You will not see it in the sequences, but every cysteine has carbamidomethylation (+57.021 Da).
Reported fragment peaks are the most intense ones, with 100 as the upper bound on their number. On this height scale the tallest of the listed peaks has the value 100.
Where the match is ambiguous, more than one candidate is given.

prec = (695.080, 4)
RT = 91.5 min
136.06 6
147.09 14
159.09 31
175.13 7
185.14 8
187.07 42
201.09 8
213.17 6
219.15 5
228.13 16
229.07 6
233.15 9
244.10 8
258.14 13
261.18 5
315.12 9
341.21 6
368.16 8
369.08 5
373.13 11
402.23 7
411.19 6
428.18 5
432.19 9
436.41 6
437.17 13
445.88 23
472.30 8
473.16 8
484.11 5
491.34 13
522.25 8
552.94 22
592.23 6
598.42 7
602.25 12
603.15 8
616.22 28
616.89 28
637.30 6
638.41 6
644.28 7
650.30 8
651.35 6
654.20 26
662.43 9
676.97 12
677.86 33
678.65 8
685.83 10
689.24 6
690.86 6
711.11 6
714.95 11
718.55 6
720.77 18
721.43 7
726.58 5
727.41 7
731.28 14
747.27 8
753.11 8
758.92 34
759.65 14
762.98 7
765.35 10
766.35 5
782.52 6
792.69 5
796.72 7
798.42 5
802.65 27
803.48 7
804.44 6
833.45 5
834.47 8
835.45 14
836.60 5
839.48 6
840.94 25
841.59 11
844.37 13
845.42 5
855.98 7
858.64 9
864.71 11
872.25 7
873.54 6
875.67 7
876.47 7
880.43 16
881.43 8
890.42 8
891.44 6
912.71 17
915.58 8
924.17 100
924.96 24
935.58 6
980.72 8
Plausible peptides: {"DAADMNEALPGERPDTIHLEGLPCR": "confident"}
Formula: C115H185N35O41S2
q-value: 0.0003
Source protein: A-kinase anchoring protein 17A (Akap17a, A0AAA9WW07)
Protein positions: 135-159
Organism: Mus musculus
Precursor neutral mass: 2776.291 Da
Peak identities:
159.09 → a2
175.13 → y1
187.07 → b2
258.14 → b3
373.13 → b4
432.19 → y3
491.34 → y8^2
602.25 → y5
654.20 → y17^3
677.86 → y18^3
685.83 → b13^2
731.28 → y6
747.27 → b7
758.92 → y20^3
802.65 → y21^3
840.94 → y22^3
844.37 → y7
845.42 → y7+i
864.71 → y23^3
924.17 → y16^2

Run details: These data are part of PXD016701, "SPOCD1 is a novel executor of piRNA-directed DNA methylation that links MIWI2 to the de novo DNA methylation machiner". Organism: Mus musculus. Recorded for this sample: material: foetal testis; time: embryonic day 16.5; genotype: Spocd1 HA-tagged (Spocd1HA/+); treatment: benzonase; extract: anti-HA immunoprecipitation. Enzyme: trypsin. These are HCD spectra acquired on Orbitrap Fusion Lumos. Fragment m/z values are accurate only to about 0.5.